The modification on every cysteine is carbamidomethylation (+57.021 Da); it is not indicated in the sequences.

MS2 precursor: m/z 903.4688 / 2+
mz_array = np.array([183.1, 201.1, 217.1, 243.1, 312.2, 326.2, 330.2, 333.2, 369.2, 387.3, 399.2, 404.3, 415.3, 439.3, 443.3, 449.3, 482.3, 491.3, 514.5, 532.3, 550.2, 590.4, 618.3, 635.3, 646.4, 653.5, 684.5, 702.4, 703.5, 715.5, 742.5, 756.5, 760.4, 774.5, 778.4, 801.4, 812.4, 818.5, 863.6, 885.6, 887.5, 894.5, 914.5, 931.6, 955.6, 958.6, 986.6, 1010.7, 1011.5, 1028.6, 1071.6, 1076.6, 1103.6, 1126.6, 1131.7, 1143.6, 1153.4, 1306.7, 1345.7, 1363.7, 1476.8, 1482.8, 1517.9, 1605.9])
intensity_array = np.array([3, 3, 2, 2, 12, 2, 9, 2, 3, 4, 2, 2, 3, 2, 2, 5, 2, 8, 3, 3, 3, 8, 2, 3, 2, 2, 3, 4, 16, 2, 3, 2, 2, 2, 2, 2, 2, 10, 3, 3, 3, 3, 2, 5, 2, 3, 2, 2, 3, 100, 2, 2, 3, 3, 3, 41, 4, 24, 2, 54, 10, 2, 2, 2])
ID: LSELGYDPLDIVSATGR
Match probability: 99%
Runners-up: none
Mods: none
Formula: C79H128N20O28
Error: +1.3 ppm
Share of listed intensity explained: 81%
Bonds covered: 13 of 16
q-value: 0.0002
Neutral mass: 1804.923 Da
Order not fixed by the main ion series: L1-S2, T15-R17
What each peak is:
| m/z | ion |
|---|---|
| 333.2 | y3 +TGR |
| 404.3 | y4 +A |
| 491.3 | y5 +S |
| 590.4 | y6 +V |
| 703.5 | y7 +I |
| 818.5 | y8 +D |
| 931.6 | y9 +L |
| 1028.6 | y10 +P |
| 1143.6 | y11 +D |
| 1306.7 | y12 +Y |
| 1363.7 | y13 +G |
| 1476.8 | y14 +L |
| 1605.9 | y15 +E |
| 201.1 | b2 +LS |
| 330.2 | b3 +E |
| 443.3 | b4 +L |
| 778.4 | b7 +GYD |
| 1103.6 | b10 +PLD |
| 387.3 | y4-NH3 |
| 801.4 | y8-NH3 |
| 914.5 | y9-NH3 |
| 1010.7 | y10-H2O |
| 1011.5 | y10-NH3 |
| 1126.6 | y11-NH3 |
| 1345.7 | y13-H2O |
| 183.1 | b2-H2O |
| 312.2 | b3-H2O |
| 482.3 | b5-H2O |
| 760.4 | b7-H2O |
| 415.3 | a4 |
| 635.3 | a6 |
| 894.5 | prec-H2O(2+) |

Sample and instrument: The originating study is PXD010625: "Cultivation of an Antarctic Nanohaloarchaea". Sample conditions: run type: fraction series; organism: Candidatus Nanohaloarchaeum antarcticus with Halorubrum lacusprofundi (enrichment co-culture); material: cells (whole cell protein extract); extract: SDS-PAGE gel slice, in-gel trypsin digest; fraction: gel slice below 52 kDa. Enzyme: trypsin. What were the spectra measured on? Orbitrap Fusion Lumos. Fragment masses are of low resolution, good to about 0.5 m/z.